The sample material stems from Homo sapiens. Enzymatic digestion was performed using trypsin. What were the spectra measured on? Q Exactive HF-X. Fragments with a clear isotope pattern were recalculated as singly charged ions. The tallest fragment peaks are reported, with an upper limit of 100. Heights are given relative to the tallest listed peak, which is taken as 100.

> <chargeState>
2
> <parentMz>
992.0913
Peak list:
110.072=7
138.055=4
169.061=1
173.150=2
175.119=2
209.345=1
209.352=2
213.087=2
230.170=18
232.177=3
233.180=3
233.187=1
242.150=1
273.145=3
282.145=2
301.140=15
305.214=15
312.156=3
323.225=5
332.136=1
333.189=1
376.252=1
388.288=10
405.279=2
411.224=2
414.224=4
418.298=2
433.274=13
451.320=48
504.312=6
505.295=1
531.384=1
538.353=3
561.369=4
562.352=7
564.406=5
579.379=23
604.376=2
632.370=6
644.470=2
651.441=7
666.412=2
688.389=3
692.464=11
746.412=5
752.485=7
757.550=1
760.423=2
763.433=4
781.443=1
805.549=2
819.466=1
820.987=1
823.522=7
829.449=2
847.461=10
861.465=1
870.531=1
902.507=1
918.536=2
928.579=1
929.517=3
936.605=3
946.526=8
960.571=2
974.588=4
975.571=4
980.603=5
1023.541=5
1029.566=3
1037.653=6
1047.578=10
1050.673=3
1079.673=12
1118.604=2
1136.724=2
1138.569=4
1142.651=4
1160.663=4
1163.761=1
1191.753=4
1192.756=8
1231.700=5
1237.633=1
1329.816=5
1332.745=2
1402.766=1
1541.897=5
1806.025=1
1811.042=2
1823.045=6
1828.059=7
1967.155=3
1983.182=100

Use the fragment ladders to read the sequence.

The 2+ precursor at m/z 992.0913 corresponds to a neutral mass of 1982.168 Da.

Beginning at water plus a proton (19.018), read the y ions from the C-terminus:
y1 451.320: +432.302 = K(+304.21)
y2 564.406: +113.086 = L/I
y3 651.441: +87.035 = S
y4 752.485: +101.044 = T
y5 823.522: +71.037 = A
y6 936.605: +113.083 = L/I
y7 1037.653: +101.048 = T
y8 1136.724: +99.071 = V
Taking the last y ion from MH+ leaves 846.45 = unidentified residues

Starting from a proton (1.007), the b series reads from the N-terminus:
b1 433.274: +432.267 = Q with the terminal +304.21
b2 504.312: +71.038 = A
b3 632.370: +128.058 = Q
b4 746.412: +114.042 = N
b5 847.461: +101.049 = T
b6 946.526: +99.065 = V
b7 1047.578: +101.052 = T
b8 1160.663: +113.085 = L/I
b9 1231.700: +71.037 = A
b10 1332.745: +101.045 = T
How far from the last b ion to MH+ minus water? 632.42 = unidentified residues

The matched peptide reads [+304.2071]-QAQNTVTLATSIK[+304.2071] and has a calculated mass of 1982.166 Da. Note that the steps do not separate L from I.

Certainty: secure
Peaks accounted for:
1983.182 → precursor
451.320 → y1
305.214 → cleaved tag
433.274 → b1
847.461 → b5
1047.578 → b7
946.526 → b6
752.485 → y4
823.522 → y5
651.441 → y3
632.370 → b3
1037.653 → y7
504.312 → b2
746.412 → b4
564.406 → y2
1231.700 → b9
1160.663 → b8
1142.651 → b8-H2O
1029.566 → b7-H2O
936.605 → y6
405.279 → a1
1332.745 → b10
829.449 → b5-H2O
918.536 → a6
1136.724 → y8
604.376 → a3
819.466 → a5